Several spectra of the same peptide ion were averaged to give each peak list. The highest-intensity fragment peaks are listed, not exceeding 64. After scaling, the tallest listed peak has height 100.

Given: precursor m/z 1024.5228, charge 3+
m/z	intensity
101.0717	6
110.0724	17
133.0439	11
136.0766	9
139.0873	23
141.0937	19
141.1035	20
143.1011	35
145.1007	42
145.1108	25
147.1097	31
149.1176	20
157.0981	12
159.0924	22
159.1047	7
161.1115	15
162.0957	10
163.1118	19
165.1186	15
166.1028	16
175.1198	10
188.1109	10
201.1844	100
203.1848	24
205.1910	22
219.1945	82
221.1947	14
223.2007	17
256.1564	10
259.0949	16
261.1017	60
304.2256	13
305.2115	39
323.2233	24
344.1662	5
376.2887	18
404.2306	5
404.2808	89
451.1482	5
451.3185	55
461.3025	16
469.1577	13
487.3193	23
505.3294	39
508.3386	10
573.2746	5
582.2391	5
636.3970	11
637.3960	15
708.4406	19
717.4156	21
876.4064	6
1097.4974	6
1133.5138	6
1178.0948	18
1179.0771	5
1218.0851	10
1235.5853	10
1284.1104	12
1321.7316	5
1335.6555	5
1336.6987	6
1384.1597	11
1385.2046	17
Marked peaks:
451.3185 → y1
637.3960 → y2
708.4406 → y3
1321.7316 → y9
1178.0948 → y17 2+
1235.5853 → y18 2+
1284.1104 → y19 2+
404.2808 → b1
505.3294 → b2
717.4156 → b4
1097.4974 → b16 2+
1218.0851 → b19 2+
487.3193 → b2-H2O
376.2887 → a1
101.0717 → immonium Q
133.0439 → immonium C(cam)
159.0924 → immonium W
305.2115 → tag ion
Possible sequences:
1) [iTRAQ8plex]-VTPN[Deamidated]MSTWRPC[Carbamidomethyl]DQVESAVAWK[iTRAQ8plex]	probable, 90%
Modifications: an iTRAQ 8-plex tag on the N-terminus, deamidation on N4, carbamidomethylation on C11 and an iTRAQ 8-plex tag on K21 | Theoretical neutral mass: 3070.5466 Da | Intensity explained: 32% | Bonds covered: 9 of 20 | Protein: Transketolase 1 (tktA, P27302) | Residues: 484-504 | Protein's organism: Escherichia coli | Residues whose order the peaks leave open: M5-D12, Q13-S16, A17-V18

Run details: Taxon: Escherichia coli. Fragmentation = HCD.